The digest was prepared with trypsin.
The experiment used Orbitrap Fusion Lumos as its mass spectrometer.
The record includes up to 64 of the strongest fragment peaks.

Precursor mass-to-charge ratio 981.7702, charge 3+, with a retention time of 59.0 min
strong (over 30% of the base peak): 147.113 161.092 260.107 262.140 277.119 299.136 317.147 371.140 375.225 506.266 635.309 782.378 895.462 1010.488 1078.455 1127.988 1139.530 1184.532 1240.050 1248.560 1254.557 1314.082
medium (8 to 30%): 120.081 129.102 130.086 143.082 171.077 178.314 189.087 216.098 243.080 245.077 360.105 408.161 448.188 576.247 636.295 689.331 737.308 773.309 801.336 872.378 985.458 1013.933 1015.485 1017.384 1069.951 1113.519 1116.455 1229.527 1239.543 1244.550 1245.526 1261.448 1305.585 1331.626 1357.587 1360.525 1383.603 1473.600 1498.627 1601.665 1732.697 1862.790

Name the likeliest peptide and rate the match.
TSQMQLVEREENDEDEDLFEMIDK
Match confidence: secure

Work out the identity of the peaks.
120.081 [Imm-F], 129.102 [y1-H2O], 130.086 [y1-NH3], 147.113 [y1], 161.092 [a2], 171.077 [b2-H2O], 189.087 [b2], 216.098 [internal SQ], 245.077 [internal DE], 260.107 [internal QM], 262.140 [y2], 277.119 [internal FE], 299.136 [b3-H2O], 317.147 [b3], 360.105 [internal DED], 375.225 [y3], 408.161 [internal FEM], 448.188 [b4], 506.266 [y4], 576.247 [b5], 635.309 [y5], 689.331 [b6], 782.378 [y6], 895.462 [y7], 1010.488 [y8], 1013.933 [y16(2+)], 1069.951 [y17-NH3(2+)], 1078.455 [y17(2+)], 1127.988 [y18(2+)], 1139.530 [y9], 1184.532 [y19(2+)], 1240.050 [y20-NH3(2+)], 1248.560 [y20(2+)], 1254.557 [y10], 1314.082 [y21(2+)], 1331.626 [b11], 1383.603 [y11], 1498.627 [y12]

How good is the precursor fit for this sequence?
The calculated value is m/z 981.7672, and the resulting error is +3.1 ppm.

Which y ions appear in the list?
y1, y2, y3, y4, y5, y6, y7, y8, y9, y10, y11, y12, y16, y17, y18, y19, y20 and y21.